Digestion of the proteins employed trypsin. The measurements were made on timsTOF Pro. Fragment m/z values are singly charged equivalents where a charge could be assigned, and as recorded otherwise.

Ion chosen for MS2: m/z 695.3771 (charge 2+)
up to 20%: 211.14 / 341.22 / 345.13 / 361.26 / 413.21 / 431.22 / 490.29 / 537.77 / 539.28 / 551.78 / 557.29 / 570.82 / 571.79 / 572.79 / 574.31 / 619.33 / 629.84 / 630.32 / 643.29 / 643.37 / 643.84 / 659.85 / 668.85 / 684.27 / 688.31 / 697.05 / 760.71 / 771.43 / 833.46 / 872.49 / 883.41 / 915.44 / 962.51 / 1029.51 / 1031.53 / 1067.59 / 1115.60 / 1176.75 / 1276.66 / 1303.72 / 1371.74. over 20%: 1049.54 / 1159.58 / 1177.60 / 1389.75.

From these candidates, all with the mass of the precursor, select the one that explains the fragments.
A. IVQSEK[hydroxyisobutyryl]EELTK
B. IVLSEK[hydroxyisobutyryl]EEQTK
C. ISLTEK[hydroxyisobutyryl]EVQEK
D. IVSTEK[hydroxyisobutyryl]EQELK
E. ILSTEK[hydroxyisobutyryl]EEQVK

A.

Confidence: 0.90
Fragment ions:
y4: 490.29
y5: 619.33
y6: 833.46
y7: 962.51
y8: 1049.54
y9: 1177.60
y10: 1276.66
b3: 341.22
b5: 557.29
b6: 771.43
b8: 1029.51
y8-H2O: 1031.53
y9-H2O: 1159.58
y10-H2O++: 629.84
y10-NH3++: 630.32
b5-H2O: 539.28
precursor: 1389.75
int SEK[hydroxyisobutyryl]-H2O: 413.21
int SEK[hydroxyisobutyryl]: 431.22